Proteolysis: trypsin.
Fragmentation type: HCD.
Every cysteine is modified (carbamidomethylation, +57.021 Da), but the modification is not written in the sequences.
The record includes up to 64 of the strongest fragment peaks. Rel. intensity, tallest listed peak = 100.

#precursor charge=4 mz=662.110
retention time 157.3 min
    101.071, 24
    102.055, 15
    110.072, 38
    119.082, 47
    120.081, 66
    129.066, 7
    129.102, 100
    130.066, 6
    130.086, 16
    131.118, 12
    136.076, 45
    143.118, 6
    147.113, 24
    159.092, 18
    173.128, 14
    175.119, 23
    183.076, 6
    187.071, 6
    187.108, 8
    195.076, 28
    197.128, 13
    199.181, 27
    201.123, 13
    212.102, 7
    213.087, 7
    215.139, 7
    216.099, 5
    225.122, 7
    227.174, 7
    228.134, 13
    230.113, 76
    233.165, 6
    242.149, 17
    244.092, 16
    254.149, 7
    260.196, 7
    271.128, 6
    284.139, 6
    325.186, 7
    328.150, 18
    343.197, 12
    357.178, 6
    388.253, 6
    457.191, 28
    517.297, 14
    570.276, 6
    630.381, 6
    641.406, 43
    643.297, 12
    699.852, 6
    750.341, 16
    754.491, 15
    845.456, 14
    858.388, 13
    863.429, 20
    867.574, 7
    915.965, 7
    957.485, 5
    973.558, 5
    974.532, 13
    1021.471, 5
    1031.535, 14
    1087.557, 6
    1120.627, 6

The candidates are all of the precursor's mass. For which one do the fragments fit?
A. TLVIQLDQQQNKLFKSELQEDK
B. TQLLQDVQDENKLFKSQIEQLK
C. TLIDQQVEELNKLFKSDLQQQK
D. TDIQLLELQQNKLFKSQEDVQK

Candidate B.

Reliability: high
What each peak is:
* 129.102 = y1-H2O
* 230.113 = b2
* 120.081 = F immonium
* 101.071 = Q immonium
* 147.113 = y1
* 130.086 = y1-NH3
* 102.055 = E immonium
* 517.297 = y4
* 845.456 = y7
* 1031.535 = y17 2+
* 343.197 = b3
* 915.965 = y15-NH3 2+
* 325.186 = b3-H2O
* 260.196 = y2
* 212.102 = b2-H2O
* 213.087 = b2-NH3
* 1120.627 = y9
* 388.253 = y3
* 630.381 = y5
* 357.178 = int(LQD)
* 973.558 = y8